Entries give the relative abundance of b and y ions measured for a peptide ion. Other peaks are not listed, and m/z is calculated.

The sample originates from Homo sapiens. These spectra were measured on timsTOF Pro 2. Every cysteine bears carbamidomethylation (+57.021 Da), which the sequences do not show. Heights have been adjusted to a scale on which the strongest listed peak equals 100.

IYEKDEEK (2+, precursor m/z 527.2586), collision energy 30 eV
276.155 ... 50 <y2>,
277.155 ... 38 <b2>,
405.198 ... 37 <y3>,
406.197 ... 31 <b3>,
520.225 ... 36 <y4>,
648.320 ... 100 <y5>,
649.319 ... 61 <b5>,
777.362 ... 53 <y6>,
778.362 ... 75 <b6>,
907.404 ... 21 <b7>,
940.426 ... 70 <y7>

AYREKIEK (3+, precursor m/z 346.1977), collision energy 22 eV
276.155 ... 44 <y2>,
381.219 ... 31 <b6^2>,
389.239 ... 35 <y3>,
391.209 ... 39 <b3>,
401.743 ... 85 <y6^2>,
445.740 ... 30 <b7^2>,
483.274 ... 100 <y7^2>,
520.251 ... 30 <b4>,
648.346 ... 38 <b5>,
761.430 ... 28 <b6>

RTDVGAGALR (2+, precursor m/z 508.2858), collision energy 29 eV
373.183 ... 27 <b3>,
416.262 ... 25 <y4>,
472.251 ... 58 <b4>,
487.299 ... 14 <y5>,
529.273 ... 20 <b5>,
544.320 ... 36 <y6>,
600.310 ... 12 <b6>,
643.389 ... 100 <y7>,
657.331 ... 59 <b7>,
728.369 ... 42 <b8>,
758.416 ... 22 <y8>,
841.453 ... 25 <b9>,
859.463 ... 35 <y9>

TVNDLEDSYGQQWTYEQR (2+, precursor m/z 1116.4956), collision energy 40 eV
303.178 ... 35 <y2>,
315.166 ... 22 <b3>,
430.193 ... 28 <b4>,
432.220 ... 81 <y3>,
543.277 ... 34 <b5>,
595.283 ... 100 <y4>,
672.320 ... 48 <b6>,
696.331 ... 65 <y5>,
787.347 ... 73 <b7>,
874.379 ... 37 <b8>,
882.410 ... 96 <y6>,
1010.469 ... 66 <y7>,
1037.442 ... 23 <b9>,
1094.464 ... 36 <b10>,
1138.528 ... 23 <y8>,
1195.549 ... 31 <y9>,
1222.522 ... 34 <b11>,
1350.581 ... 30 <b12>,
1358.612 ... 15 <y10>,
1445.644 ... 14 <y11>,
1536.660 ... 12 <b13>,
1560.671 ... 28 <y12>,
1637.708 ... 22 <b14>,
1689.714 ... 20 <y13>

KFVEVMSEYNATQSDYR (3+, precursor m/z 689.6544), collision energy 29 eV
338.182 ... 23 <y2>,
420.696 ... 62 <y7^2>,
477.717 ... 51 <y8^2>,
504.282 ... 13 <b4>,
540.241 ... 28 <y4>,
559.249 ... 28 <y9^2>,
603.350 ... 24 <b5>,
614.289 ... 53 <b10^2>,
649.808 ... 26 <b11^2>,
668.300 ... 100 <y5>,
700.332 ... 44 <b12^2>,
734.391 ... 25 <b6>,
769.348 ... 94 <y6>,
782.341 ... 34 <y13^2>,
807.877 ... 29 <b14^2>,
821.423 ... 54 <b7>,
840.385 ... 38 <y7>,
946.922 ... 37 <b16^2>,
950.465 ... 24 <b8>,
954.428 ... 21 <y8>,
1113.529 ... 25 <b9>,
1227.571 ... 17 <b10>

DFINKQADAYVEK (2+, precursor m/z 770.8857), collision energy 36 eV
276.155 ... 26 <y2>,
490.230 ... 29 <b4>,
538.287 ... 40 <y4>,
618.325 ... 42 <b5>,
724.351 ... 22 <y6>,
746.383 ... 33 <b6>,
795.388 ... 22 <y7>,
817.420 ... 71 <b7>,
923.447 ... 7 <y8>,
1003.484 ... 100 <b9>,
1051.542 ... 26 <y9>

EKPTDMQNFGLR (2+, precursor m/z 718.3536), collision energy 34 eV
258.145 ... 25 <b2>,
288.203 ... 15 <y2>,
345.224 ... 37 <y3>,
456.245 ... 21 <b4>,
492.293 ... 41 <y4>,
571.272 ... 33 <b5>,
606.336 ... 9 <y5>,
702.313 ... 29 <b6>,
734.394 ... 33 <y6>,
830.371 ... 25 <b7>,
865.435 ... 37 <y7>,
944.414 ... 25 <b8>,
980.462 ... 25 <y8>,
1081.510 ... 22 <y9>,
1091.483 ... 19 <b9>,
1148.504 ... 16 <b10>,
1178.562 ... 100 <y10>

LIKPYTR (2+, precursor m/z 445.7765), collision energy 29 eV
276.167 ... 7 <y2>,
439.230 ... 6 <y3>,
536.283 ... 100 <y4>,
664.378 ... 72 <y5>,
777.462 ... 4 <y6>

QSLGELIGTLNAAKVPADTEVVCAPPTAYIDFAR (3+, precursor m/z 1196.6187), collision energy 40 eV
393.224 ... 45 <y3>,
508.251 ... 34 <y4>,
575.798 ... 100 <y10^2>,
611.317 ... 38 <y11^2>,
832.473 ... 31 <b17^2>,
855.436 ... 32 <y7>,
1012.567 ... 75 <b10>,
1047.004 ... 56 <y19^2>,
1054.565 ... 30 <b21^2>,
1104.099 ... 43 <b22^2>,
1150.589 ... 75 <y10>,
1184.115 ... 62 <b23^2>,
1196.104 ... 25 <y22^2>,
1197.647 ... 59 <b12>,
1219.633 ... 50 <b24^2>,
1221.626 ... 35 <y11>,
1268.684 ... 11 <b13>,
1480.725 ... 10 <y13>

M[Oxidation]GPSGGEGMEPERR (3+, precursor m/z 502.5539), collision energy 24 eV
279.161 ... 6 <y4^2>,
437.714 ... 51 <y7^2>,
502.235 ... 99 <y8^2>,
530.746 ... 48 <y9^2>,
557.315 ... 38 <y4>,
559.256 ... 36 <y10^2>,
602.772 ... 56 <y11^2>,
651.299 ... 100 <y12^2>,
679.810 ... 47 <y13^2>,
686.358 ... 39 <y5>,
874.420 ... 27 <y7>

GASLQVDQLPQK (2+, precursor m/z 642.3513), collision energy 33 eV
216.098 ... 62 <b3>,
329.182 ... 38 <b4>,
372.224 ... 57 <y3>,
556.309 ... 69 <b6>,
613.367 ... 42 <y5>,
728.394 ... 69 <y6>,
799.394 ... 47 <b8>,
827.462 ... 100 <y7>,
912.479 ... 9 <b9>,
955.521 ... 53 <y8>,
1009.531 ... 53 <b10>,
1068.605 ... 25 <y9>,
1155.637 ... 10 <y10>

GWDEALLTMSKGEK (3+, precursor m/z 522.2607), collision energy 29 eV
276.155 ... 79 <y2>,
333.177 ... 48 <y3>,
359.135 ... 10 <b3>,
447.242 ... 38 <y8^2>,
461.272 ... 29 <y4>,
503.784 ... 62 <y9^2>,
539.302 ... 38 <y10^2>,
548.304 ... 35 <y5>,
559.215 ... 20 <b5>,
603.824 ... 45 <y11^2>,
661.337 ... 40 <y12^2>,
672.299 ... 48 <b6>,
679.344 ... 40 <y6>,
780.392 ... 100 <y7>,
886.430 ... 40 <b8>,
893.476 ... 52 <y8>,
1006.560 ... 46 <y9>,
1077.597 ... 73 <y10>,
1104.503 ... 48 <b10>

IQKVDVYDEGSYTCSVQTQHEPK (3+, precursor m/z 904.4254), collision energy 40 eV
370.245 ... 8 <b3>,
469.313 ... 98 <b4>,
527.270 ... 55 <y9^2>,
584.340 ... 22 <b5>,
638.326 ... 46 <y5>,
683.409 ... 42 <b6>,
739.341 ... 49 <y12^2>,
739.373 ... 35 <y6>,
811.367 ... 79 <y14^2>,
829.872 ... 45 <b14^2>,
846.472 ... 70 <b7>,
867.432 ... 38 <y7>,
966.500 ... 47 <y8>,
1014.934 ... 100 <y17^2>,
1053.532 ... 22 <y9>,
1121.981 ... 44 <y19^2>,
1147.563 ... 10 <b10>,
1171.516 ... 21 <y20^2>,
1213.563 ... 53 <y10>,
1235.563 ... 8 <y21^2>